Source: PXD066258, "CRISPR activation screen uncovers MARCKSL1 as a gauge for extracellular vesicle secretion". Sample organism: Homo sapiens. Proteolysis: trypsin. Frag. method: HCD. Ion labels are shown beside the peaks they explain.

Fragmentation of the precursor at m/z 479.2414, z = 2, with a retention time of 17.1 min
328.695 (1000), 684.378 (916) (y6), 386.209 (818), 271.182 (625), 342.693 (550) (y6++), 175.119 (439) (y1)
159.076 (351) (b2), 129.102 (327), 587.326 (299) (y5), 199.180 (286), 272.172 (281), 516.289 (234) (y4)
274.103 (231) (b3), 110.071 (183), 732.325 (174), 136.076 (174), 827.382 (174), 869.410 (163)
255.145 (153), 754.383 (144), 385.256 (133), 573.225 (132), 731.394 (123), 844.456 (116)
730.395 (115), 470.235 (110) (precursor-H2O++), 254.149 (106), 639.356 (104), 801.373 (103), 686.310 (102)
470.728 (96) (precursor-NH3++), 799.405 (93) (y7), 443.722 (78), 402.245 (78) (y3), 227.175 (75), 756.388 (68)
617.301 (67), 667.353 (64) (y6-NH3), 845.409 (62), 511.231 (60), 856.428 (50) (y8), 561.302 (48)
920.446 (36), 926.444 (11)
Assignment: TGDPANLNR - 99%
Molecular formula: C38H64N14O15
Calculated monoisotopic mass: 956.4676 Da
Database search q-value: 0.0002
Measured neutral mass: 956.468 Da
Order not shown by the fragments: L7-N8